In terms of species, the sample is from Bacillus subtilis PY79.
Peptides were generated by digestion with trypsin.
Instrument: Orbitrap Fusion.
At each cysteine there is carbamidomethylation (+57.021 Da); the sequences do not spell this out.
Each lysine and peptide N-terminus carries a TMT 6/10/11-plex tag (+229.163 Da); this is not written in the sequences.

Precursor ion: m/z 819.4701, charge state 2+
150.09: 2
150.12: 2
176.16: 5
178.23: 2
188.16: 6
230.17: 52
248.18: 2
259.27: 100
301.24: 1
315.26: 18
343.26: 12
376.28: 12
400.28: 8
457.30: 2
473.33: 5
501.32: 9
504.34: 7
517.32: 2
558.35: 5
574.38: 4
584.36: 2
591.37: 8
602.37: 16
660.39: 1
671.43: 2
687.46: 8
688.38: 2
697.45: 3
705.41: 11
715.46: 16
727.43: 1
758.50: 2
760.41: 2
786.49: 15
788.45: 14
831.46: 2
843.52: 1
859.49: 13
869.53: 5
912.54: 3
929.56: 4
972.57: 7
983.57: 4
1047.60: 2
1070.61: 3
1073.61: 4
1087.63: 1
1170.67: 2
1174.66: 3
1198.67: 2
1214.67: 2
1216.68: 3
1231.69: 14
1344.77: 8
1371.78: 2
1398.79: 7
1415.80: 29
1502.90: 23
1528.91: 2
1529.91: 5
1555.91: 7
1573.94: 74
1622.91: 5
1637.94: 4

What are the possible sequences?
IGTTLAM[Oxidation]NSQK
Match probability: 99%

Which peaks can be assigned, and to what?
230.17 whole tag, 315.26 a1, 343.26 b1, 376.28 y1, 400.28 b2, 473.33 a3, 501.32 b3, 504.34 y2, 574.38 a4, 584.36 b4-H2O, 591.37 y3, 602.37 b4, 687.46 a5, 688.38 y4-NH3, 697.45 b5-H2O, 705.41 y4, 715.46 b5, 758.50 a6, 786.49 b6, 788.45 y5-CH4SO, 859.49 y6-CH4SO, 869.53 b7-CH4SO, 972.57 y7-CH4SO, 983.57 b8-CH4SO, 1070.61 b9-CH4SO, 1073.61 y8-CH4SO, 1174.66 y9-CH4SO, 1198.67 b10-CH4SO, 1231.69 y10-CH4SO, 1637.94 precursor

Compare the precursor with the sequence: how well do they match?
m/z (calc) = 819.4685; error = +2.0 ppm.

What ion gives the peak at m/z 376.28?
You are looking at y1 at m/z 376.28, which corresponds to the last residue (K), charge 1+.

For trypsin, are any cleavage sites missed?
Missed cleavages: none.

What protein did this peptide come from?
Sporulation protein YpeB (ypeB, P38490), residues 57 to 67.